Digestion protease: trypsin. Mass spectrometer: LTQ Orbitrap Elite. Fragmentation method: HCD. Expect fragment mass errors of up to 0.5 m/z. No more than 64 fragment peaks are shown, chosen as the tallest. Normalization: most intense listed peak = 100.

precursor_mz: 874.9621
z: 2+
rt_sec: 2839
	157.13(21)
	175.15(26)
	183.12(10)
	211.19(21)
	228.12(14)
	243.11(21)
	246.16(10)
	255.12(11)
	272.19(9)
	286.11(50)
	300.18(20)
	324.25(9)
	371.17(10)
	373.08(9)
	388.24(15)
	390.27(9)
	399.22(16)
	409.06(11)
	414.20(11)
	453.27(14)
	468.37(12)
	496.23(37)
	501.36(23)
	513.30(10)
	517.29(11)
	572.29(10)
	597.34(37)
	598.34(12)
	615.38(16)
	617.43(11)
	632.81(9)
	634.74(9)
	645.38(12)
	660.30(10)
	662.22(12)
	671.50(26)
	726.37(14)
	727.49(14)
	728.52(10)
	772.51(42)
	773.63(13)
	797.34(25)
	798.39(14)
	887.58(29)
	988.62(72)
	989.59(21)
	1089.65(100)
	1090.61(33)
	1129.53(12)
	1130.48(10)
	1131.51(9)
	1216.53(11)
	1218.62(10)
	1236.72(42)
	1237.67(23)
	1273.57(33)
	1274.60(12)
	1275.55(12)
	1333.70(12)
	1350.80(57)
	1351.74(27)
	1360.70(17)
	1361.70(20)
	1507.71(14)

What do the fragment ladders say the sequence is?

The precursor ion (m/z 874.9621, charge 2+) has a neutral mass of 1747.910 Da.

y ladder as read from the C-terminus, with water plus a proton (19.018) as the base:
y1 175.15: +156.13 = R
y3 388.24: +213.09 = a mass that would fit G + R, or N + V
y4 501.36: +113.12 = L/I
y6 671.50: +170.14 = a mass that would fit A + V, or G + L/I
y7 772.51: +101.01 = T
y8 887.58: +115.07 = D
y9 988.62: +101.04 = T
y10 1089.65: +101.03 = T
y11 1236.72: +147.07 = F
y12 1350.80: +114.08 = N
Mass difference, last y ion to MH+: 398.12 = residues left unassigned

With a proton (1.007) as the starting point, the b ladder from the N-terminus reads:
b 157.13: +156.12 = a mass that would fit R, or G + V
b 286.11: +128.98 = E
b 399.22: +113.11 = L/I
b 513.30: +114.08 = N
b 660.30: +147.00 = F
b 1361.70: +701.40 = residues left unassigned
What is left from the last b ion to MH+ less water: 369.21 = residues left unassigned

Putting the steps together: (156.12 Da)ELNFTTDT(170.14 Da)L(213.09 Da)R. This is not a full sequence. I and L are not distinguished.

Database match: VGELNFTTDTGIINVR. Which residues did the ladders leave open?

156.12: VG, 156.090 by calculation
170.14: GI, 170.106 by calculation
213.09: NV, 213.111 by calculation
Calculated mass 1747.910 Da; observed 1747.910 Da.

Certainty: secure, 99%
Peak labels:
b2 157.13
y1 175.15
b3 286.11
y3-NH3 or a4 371.17
y3 388.24
b4 399.22
b5-NH3 496.23
y4 501.36
b5 513.30
b6 660.30
y6 671.50
y7 772.51
y7 isotope 773.63
y8 887.58
y9 988.62
y9 isotope 989.59
y10 1089.65
y10 isotope 1090.61
y11 1236.72
y11 isotope 1237.67
y12-NH3 or a13 1333.70
y12 1350.80
y12 isotope 1351.74
b13 1361.70